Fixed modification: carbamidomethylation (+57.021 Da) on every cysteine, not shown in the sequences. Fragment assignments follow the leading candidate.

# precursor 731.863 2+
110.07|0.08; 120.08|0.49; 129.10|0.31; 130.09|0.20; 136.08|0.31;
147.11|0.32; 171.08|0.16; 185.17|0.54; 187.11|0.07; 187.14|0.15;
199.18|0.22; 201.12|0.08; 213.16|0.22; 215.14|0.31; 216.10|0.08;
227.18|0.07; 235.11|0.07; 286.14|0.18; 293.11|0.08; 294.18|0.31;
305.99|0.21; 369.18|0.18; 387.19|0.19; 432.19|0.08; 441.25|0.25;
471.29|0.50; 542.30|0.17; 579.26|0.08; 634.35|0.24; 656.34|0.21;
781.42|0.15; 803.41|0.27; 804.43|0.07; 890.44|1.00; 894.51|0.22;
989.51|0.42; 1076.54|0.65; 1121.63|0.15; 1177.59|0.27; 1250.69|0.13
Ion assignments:
120.08,imm(F)
129.10,y1-H2O
130.09,y1-NH3
147.11,y1
187.11,int. SV
187.14,int. LT-CO
215.14,int. LT
216.10,int. NT
235.11,int. SF
286.14,b3
294.18,y2
369.18,b4-H2O
387.19,b4
441.25,y3
542.30,y4
656.34,y5
803.41,y6
890.44,y7
989.51,y8
1076.54,y9
1177.59,y10
What it could be: {"GDLTSVSFNTFFK": "confident, 99%"}
Molecular formula: C68H99N15O21
Theoretical neutral mass: 1461.7140 Da
Share of listed intensity explained: 63%
Backbone bonds with an ion: 10 of 12
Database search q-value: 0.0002
From protein: Chromosomal replication initiator protein DnaA (dnaA, Q18C85)
Taxon: Clostridioides difficile
Precursor neutral mass: 1461.711 Da
Order not shown by the fragments: G1-L3
Another precursor seems to contribute: VLEGGILFYPNLK [z=2] - b2 213.16, y4 471.29, y5 634.35, y6 781.42, y7 894.51, y10 1121.63

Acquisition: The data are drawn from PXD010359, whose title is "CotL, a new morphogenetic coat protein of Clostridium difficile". Sample from Clostridioides difficile 630. Sample details: strain: 630; material: spores; extract: total spore proteins, urea 8 M. The proteins had been digested by trypsin. The measurements used Q Exactive HF as the mass spectrometer and HCD for fragmentation.